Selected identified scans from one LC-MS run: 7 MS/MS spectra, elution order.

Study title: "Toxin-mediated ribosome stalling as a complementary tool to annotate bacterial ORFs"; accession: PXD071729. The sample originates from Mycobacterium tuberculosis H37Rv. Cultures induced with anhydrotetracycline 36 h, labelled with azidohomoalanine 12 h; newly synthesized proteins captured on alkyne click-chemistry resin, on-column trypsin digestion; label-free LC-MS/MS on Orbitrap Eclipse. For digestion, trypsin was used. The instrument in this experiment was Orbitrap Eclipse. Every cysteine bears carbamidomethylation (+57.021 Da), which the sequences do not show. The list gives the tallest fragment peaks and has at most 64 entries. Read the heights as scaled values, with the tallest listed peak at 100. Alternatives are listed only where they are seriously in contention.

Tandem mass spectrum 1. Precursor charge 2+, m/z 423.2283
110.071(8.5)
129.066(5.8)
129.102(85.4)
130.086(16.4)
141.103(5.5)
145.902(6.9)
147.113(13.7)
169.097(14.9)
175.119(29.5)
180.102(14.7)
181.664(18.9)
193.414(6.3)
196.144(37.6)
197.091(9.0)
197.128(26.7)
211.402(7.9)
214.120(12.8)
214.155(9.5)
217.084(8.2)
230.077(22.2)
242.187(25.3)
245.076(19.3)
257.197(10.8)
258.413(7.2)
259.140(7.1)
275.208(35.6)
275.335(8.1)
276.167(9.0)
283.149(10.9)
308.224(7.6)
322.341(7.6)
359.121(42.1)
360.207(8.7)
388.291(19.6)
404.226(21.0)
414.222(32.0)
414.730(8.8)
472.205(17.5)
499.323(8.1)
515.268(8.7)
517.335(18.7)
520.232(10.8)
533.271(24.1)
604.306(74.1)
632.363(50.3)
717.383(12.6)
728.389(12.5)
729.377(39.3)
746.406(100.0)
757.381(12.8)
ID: QLAEQTR
P(correct): 0.99
Formula: C34H60N12O13; Theoretical neutral mass: 844.4403 Da; Precursor error: +2.1 ppm; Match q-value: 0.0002; Protein match: Sensor-type histidine kinase PrrB (prrB, P9WGK7); Residues: 178-184
Peak identities:
m/z 175.119: y1
m/z 214.155: a2
m/z 259.140: y2-NH3
m/z 276.167: y2
m/z 404.226: y3
m/z 414.222: precursor-H2O²⁺
m/z 533.271: y4
m/z 604.306: y5
m/z 717.383: y6
Looks chimeric with: VNDELKK (2+, m/z 423.24): y1 147.113, b2 214.120, y2 275.208, y3 388.291, y4 517.335, y5 632.363, y6 746.406

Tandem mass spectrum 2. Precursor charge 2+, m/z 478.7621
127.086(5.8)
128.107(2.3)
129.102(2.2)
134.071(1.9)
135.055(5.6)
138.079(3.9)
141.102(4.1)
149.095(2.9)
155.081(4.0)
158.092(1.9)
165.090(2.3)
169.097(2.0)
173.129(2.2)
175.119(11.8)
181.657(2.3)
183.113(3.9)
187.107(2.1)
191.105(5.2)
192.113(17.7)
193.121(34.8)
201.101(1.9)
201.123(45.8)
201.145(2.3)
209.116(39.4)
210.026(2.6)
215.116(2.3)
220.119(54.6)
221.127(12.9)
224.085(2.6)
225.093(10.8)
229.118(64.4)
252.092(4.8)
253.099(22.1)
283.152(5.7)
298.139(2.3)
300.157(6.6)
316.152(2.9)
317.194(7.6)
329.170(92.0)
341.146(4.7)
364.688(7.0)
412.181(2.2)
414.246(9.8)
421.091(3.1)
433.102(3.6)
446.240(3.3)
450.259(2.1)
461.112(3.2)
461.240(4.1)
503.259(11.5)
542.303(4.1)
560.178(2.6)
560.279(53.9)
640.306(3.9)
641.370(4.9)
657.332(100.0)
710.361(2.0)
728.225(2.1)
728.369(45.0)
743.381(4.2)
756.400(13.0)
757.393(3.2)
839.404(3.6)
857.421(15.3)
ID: VTDVQPAAR
P(correct): 0.90
Formula: C40H69N13O14; Theoretical neutral mass: 955.5087 Da; Precursor error: +1.0 ppm; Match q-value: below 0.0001; Protein match: Penicillin-binding protein PbpB (pbpB, L0T911); Residues: 127-135
Peak identities:
m/z 158.092: y1-NH3
m/z 173.129: a2
m/z 175.119: y1
m/z 183.113: b2-H2O
m/z 201.123: b2
m/z 298.139: b3-H2O
m/z 316.152: b3
m/z 317.194: y3
m/z 414.246: y4
m/z 542.303: y5
m/z 641.370: y6
m/z 756.400: y7
Looks chimeric with: VEAPGGEAAR (2+, m/z 478.74): b2 229.118, b3 300.157, y5 503.259, y6 560.279, y7 657.332, y8 728.369

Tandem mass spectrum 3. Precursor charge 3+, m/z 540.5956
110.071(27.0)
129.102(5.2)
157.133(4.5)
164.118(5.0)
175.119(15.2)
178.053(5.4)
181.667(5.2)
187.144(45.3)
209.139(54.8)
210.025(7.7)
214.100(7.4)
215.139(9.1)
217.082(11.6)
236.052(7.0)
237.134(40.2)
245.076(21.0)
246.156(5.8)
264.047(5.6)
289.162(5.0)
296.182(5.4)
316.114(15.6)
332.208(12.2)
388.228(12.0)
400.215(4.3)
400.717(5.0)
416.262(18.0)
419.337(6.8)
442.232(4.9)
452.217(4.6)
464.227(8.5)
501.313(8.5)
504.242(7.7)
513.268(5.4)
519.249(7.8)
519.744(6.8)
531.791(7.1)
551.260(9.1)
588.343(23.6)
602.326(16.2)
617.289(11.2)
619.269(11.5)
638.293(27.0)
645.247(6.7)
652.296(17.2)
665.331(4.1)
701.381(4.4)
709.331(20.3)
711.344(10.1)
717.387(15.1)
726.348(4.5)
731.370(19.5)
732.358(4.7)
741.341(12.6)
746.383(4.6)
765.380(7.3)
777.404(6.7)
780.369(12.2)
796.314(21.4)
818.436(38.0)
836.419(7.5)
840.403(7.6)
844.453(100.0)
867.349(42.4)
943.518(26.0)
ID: SPSKPDEVAASSTMGR
P(correct): 0.90
Formula: C65H110N20O26S; Theoretical neutral mass: 1618.7621 Da; Precursor error: +1.8 ppm; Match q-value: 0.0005; Protein match: Uncharacterized ABC transporter permease Rv0072 (Rv0072, P9WG17); Residues: 128-143
Peak identities:
m/z 175.119: y1
m/z 400.215: b4
m/z 464.227: y4
m/z 551.260: y5
m/z 638.293: y6
m/z 709.331: y7
m/z 741.341: b7
m/z 780.369: y8
m/z 840.403: b8

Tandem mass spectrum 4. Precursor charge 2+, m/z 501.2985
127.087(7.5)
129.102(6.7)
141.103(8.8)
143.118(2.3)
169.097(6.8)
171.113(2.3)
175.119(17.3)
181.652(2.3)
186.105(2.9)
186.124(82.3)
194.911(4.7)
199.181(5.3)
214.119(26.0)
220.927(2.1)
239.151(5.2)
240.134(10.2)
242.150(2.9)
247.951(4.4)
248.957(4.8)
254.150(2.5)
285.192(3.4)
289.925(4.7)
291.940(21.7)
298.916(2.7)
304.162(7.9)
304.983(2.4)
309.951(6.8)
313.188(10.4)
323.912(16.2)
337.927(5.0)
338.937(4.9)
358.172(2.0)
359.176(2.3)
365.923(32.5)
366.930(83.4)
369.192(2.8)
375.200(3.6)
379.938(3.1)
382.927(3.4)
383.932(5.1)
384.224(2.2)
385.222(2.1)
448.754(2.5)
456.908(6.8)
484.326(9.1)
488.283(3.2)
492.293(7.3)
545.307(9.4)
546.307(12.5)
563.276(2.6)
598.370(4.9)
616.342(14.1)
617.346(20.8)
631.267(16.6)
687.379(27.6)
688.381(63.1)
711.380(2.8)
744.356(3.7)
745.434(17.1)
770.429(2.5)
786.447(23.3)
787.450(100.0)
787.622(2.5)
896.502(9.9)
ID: QKFNPLVR
P(correct): 0.90
Formula: C46H76N14O11; Theoretical neutral mass: 1000.5818 Da; Precursor error: +0.6 ppm; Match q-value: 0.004; Protein match: Transcription termination factor Rho (rho, P9WHF3); Residues: 286-293
Peak identities:
m/z 175.119: y1
m/z 239.151: b2-H2O
m/z 240.134: b2-NH3
m/z 484.326: y4
m/z 492.293: precursor-H2O²⁺
m/z 598.370: y5
m/z 711.380: b6-NH3
m/z 745.434: y6
Looks chimeric with: NVVAAGLAER (2+, m/z 500.28): b2 214.119, y2 304.162, b3 313.188, y3 375.200, b4 384.224, y4 488.283, y5 545.307, y6 616.342, y7 687.379, y8 786.447

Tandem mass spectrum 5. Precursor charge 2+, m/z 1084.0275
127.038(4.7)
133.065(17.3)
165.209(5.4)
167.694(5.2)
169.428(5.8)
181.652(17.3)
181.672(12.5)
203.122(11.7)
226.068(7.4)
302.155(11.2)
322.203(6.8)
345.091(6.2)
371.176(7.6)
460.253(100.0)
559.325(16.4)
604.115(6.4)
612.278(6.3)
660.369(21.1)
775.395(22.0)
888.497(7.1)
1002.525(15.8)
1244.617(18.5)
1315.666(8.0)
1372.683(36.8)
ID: MVASTSAFGANQNIDTVPTSR
P(correct): 0.90
Formula: C90H147N27O33S; Theoretical neutral mass: 2166.0375 Da; Precursor error: +1.3 ppm; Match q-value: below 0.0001; Protein match: Uncharacterized protein (Rv1874, O07755); Residues: 199-219
Peak identities:
m/z 203.122: a2
m/z 302.155: b3
m/z 371.176: b4-H2O
m/z 460.253: y4
m/z 559.325: y5
m/z 660.369: y6
m/z 775.395: y7
m/z 1002.525: y9
m/z 1244.617: y11
m/z 1315.666: y12
m/z 1372.683: y13

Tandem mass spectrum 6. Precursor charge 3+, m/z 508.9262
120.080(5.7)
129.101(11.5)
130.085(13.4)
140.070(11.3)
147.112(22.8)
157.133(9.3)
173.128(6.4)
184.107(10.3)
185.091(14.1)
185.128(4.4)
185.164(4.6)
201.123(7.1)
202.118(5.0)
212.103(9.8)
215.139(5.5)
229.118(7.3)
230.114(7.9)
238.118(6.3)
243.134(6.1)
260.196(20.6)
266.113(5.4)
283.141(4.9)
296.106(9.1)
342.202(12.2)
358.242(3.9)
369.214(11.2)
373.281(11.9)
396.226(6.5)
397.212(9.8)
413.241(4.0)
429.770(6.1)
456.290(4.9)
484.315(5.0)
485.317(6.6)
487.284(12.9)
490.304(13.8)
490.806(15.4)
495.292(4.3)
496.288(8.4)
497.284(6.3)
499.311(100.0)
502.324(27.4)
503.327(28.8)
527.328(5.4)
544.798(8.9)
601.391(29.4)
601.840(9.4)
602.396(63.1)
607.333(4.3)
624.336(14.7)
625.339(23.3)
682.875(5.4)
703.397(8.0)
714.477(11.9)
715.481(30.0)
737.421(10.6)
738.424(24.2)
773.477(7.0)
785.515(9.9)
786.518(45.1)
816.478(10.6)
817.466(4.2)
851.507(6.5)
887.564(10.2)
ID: CYLDDRPIFLGR
P(correct): 0.90
Formula: C68H105N19O19S; Theoretical neutral mass: 1523.7555 Da; Precursor error: +0.8 ppm; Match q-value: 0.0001; Protein match: Conserved protein (Rv3311, O53362); Residues: 265-276
Peak identities:
m/z 120.080: imm. F
m/z 296.106: a2
m/z 429.770: y7²⁺
m/z 487.284: y8²⁺
m/z 544.798: y9²⁺
m/z 682.875: y11²⁺
Looks chimeric with: QTALVELLK (2+, m/z 507.81): y1 147.112, b2 230.114, y2 260.196, y3 373.281, y4 502.324, y5 601.391, y6 714.477, y7 785.515

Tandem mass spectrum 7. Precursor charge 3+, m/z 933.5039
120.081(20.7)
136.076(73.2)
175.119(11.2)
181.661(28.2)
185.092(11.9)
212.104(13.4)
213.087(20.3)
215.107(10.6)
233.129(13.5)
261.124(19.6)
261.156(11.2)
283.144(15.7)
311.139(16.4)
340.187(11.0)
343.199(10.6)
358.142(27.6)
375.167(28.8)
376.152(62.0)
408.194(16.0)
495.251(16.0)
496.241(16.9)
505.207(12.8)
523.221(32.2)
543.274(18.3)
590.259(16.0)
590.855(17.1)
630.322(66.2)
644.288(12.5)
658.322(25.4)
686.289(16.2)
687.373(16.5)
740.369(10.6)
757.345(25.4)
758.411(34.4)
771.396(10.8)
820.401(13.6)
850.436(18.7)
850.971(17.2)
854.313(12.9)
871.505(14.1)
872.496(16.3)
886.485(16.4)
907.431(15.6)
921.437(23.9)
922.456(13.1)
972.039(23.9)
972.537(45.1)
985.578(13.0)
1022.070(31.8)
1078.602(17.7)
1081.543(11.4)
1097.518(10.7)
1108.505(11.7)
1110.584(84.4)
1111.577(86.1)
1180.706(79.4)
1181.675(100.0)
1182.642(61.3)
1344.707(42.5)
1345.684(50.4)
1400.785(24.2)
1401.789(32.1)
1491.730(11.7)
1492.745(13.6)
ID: AGLTDDALVTAAAEVGYPVLIKPSAGGGGK
P(correct): 0.90
Formula: C124H204N32O41; Theoretical neutral mass: 2797.4862 Da; Precursor error: +1.3 ppm; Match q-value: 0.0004; Protein match: Biotin-dependent 3-methylcrotonyl-coenzyme A carboxylase alpha1 subunit (accA1, P9WPQ3); Residues: 137-166
Peak identities:
m/z 136.076: imm. Y
m/z 215.107: y6-NH3²⁺
m/z 261.156: y3
m/z 343.199: b4
m/z 590.855: y13²⁺
m/z 630.322: y8
m/z 644.288: b7
m/z 758.411: y9
m/z 871.505: y10
m/z 972.039: y21²⁺
m/z 972.537: y21²⁺+i
m/z 1081.543: b12-H2O
m/z 1180.706: y13
m/z 1400.785: y15
m/z 1401.789: y15+i